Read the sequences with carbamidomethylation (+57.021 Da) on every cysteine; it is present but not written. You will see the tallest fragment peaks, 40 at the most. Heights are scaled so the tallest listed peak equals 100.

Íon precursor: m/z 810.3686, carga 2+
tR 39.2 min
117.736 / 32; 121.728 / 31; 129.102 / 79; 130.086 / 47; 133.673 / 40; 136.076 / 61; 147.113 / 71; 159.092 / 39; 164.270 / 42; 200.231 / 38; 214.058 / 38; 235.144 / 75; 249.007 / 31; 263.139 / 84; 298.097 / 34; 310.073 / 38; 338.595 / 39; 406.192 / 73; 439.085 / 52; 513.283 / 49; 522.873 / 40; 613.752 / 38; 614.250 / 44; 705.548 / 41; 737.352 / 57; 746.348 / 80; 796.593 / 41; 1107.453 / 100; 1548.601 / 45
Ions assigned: y1 at 147.11, y4 at 406.19, y7 at 746.35, y10 at 1107.45, b2 at 263.14, b4 at 513.28, y1-H2O at 129.10, y1-NH3 at 130.09, y11-H2O^2 at 613.75, y11-NH3^2 at 614.25, a2 at 235.14, int(HC) at 298.10, imm Y at 136.08, imm W at 159.09
Suggested sequence: YVIHCNSPGWGSDK
Assignment confidence: 90%
Calculated monoisotopic mass: 1618.7198 Da
Bond coverage: 5 of 13
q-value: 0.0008
Protein match: MacroH2A.1 histone (LOC127364742, A0A8C4ESS2)
Position in protein: 280-293
Species: Dicentrarchus labrax
Residues the ladder does not order: Y1-V2, I3-H4, C5-S7, P8-W10, G11-D13

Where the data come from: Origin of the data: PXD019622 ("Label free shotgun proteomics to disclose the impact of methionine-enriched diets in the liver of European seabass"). Sample from Dicentrarchus labrax. Recorded for this sample: material: liver; time: 85 days of feeding. The protease here was trypsin. The mass spectrometer was Q Exactive.